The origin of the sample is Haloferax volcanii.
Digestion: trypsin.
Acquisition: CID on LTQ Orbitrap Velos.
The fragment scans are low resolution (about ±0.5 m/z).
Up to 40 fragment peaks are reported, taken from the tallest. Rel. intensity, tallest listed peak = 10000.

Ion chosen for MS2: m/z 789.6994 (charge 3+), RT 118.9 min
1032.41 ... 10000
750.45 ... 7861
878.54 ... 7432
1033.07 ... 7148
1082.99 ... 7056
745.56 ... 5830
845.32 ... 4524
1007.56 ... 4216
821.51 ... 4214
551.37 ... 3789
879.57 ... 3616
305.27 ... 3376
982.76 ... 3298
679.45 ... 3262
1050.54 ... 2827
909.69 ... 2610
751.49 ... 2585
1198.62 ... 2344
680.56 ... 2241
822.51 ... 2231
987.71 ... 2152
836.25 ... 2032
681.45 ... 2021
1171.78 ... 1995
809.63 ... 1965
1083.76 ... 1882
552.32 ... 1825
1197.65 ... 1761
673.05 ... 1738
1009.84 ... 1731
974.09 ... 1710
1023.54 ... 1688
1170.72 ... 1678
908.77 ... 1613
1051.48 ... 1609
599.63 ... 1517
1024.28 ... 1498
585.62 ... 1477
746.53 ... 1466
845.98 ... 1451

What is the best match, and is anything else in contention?
AMRENDFWFYEGAAQFVTGK
P(correct): 0.99

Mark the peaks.
305.27 [y3]; 551.37 [y5]; 552.32 [y5 isotope]; 599.63 [b9++]; 679.45 [y6]; 745.56 [b11++]; 750.45 [y7]; 751.49 [y7 isotope]; 809.63 [b13++]; 821.51 [y8]; 822.51 [y8 isotope]; 845.32 [b14++]; 878.54 [y9]; 879.57 [y9 isotope]; 908.77 [b15++]; 982.76 [b16++]; 1007.56 [y10]; 1032.41 [b17++ or b8-H2O]; 1050.54 [b8]; 1051.48 [b8 isotope]; 1170.72 [y11]; 1197.65 [b9]

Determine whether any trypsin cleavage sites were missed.
1, after R3.